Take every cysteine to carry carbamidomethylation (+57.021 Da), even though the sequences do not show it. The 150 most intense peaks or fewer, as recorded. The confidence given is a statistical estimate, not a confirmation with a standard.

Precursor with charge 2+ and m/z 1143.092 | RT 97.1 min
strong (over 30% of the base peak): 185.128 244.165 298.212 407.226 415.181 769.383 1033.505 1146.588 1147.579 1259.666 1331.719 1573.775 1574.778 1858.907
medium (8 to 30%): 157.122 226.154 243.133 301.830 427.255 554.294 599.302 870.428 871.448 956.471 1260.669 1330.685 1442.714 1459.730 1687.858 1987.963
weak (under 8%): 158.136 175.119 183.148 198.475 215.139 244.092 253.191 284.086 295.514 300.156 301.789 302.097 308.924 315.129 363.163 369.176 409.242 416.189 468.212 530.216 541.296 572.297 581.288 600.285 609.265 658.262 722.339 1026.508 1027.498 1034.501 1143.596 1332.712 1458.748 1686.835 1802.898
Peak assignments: 244.165 y2 +PK | 407.226 y3 +Y | 554.294 y4 +F | 769.383 y6 +SQ | 870.428 y7 +T | 1033.505 y8 +Y | 1146.588 y9 +L | 1259.666 y10 +L | 1330.685 y11 +A | 1458.748 y12 +Q | 1573.775 y13 +D | 1686.835 y14 +I | 1858.907 y16 +GD | 1987.963 y17 +E | 185.128 b2 +AI | 298.212 b3 +L | 427.255 b4 +E | 599.302 b6 +GD | 1026.508 b10 | 226.154 y2-H2O | 409.242 b4-H2O | 581.288 b6-H2O | 215.139 int LE-CO | 243.133 int LE | 244.092 int DQ | 284.086 int EGD-H2O | 300.156 int LEG | 302.097 int EGD | 315.129 int DQA | 363.163 int SQF | 415.181 int LEGD | 1034.501 y8 isotope | 1260.669 y10 isotope | 1574.778 y13 isotope
Candidate: AILEGDIDQALLYTSQFYPK
Probability: 99%
Modifications: none; Theoretical neutral mass: 2284.1627 Da; Backbone bonds with an ion: 15 of 19; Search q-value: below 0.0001; Species: Sordaria macrospora; Measured neutral mass: 2284.169 Da; Stretches of unproven order: A1-I2, G5-D6, S15-Q16, P19-K20

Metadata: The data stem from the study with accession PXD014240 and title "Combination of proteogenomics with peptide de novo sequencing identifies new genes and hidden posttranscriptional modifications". The analysed material came from Sordaria macrospora. The peptides result from digestion with trypsin.